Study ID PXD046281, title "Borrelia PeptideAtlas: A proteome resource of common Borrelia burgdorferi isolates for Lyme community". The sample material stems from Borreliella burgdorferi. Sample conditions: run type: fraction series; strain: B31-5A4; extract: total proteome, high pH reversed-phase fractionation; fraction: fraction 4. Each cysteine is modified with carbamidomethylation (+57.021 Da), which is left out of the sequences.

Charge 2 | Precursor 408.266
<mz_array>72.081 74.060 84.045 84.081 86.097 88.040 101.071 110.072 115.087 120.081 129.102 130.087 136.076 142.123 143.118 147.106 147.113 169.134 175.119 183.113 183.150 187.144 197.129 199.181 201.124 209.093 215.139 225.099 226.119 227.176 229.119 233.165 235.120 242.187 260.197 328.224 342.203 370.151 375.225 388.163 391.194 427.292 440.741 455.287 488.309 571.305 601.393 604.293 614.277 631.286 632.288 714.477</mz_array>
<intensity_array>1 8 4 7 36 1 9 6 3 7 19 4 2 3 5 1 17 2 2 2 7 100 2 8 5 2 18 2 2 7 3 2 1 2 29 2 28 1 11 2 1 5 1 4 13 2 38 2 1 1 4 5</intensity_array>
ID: TLLLN(+0.98)IK
ID confidence: 99%
Runners-up: none
PTMs: deamidation on N5; Chemical formula: C38H70N8O11; Explained intensity: 81%; Measured neutral mass: 814.517 Da; Residues the ladder does not order: none
What each peak is: y1+ at 147.113 | y2+ at 260.197 | y3+ at 375.225 | y4+ at 488.309 | y5+ at 601.393 | y6+ at 714.477 | b2+ at 215.139 | b3+ at 328.224 | y1-H2O+ at 129.102 | y1-NH3+ at 130.087 | y2-H2O+ at 242.187 | b2-H2O+ at 197.129 | a1+ at 74.060 | a2+ at 187.144 | internal LL-CO at 199.181 | internal LN(+0.98)-CO at 201.124 | internal LL at 227.176 | internal LN(+0.98) at 229.119 | internal LLN(+0.98) at 342.203 | internal LLLN(+0.98) at 455.287 | imm. K-NH3 at 84.081 | imm. L/I at 86.097